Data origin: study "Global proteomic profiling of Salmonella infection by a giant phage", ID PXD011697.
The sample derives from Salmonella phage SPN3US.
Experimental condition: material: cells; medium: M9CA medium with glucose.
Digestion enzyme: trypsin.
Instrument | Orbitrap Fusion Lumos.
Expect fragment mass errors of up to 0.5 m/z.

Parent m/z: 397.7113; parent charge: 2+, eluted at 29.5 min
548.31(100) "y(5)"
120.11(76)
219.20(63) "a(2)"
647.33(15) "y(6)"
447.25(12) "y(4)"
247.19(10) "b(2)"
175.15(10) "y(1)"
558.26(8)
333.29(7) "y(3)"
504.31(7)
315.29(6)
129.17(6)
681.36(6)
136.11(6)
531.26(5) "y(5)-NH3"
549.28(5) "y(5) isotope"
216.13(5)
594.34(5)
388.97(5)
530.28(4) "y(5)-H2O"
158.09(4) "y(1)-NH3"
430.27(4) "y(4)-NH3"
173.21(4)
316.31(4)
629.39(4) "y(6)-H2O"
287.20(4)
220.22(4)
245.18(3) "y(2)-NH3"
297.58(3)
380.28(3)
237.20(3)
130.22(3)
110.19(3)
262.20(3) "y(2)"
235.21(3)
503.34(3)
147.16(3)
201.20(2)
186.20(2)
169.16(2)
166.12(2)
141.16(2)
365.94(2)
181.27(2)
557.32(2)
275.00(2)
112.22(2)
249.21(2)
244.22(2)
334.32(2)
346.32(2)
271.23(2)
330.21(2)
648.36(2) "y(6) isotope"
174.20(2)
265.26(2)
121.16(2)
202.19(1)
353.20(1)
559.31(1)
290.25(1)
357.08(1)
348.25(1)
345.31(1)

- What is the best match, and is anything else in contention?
  FVTNASR (very high)

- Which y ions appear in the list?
  y1, y2, y3, y4, y5 and y6.

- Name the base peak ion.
  What appears at m/z 548.31 is y(5), namely the last 5 residues (TNASR), charge 1+.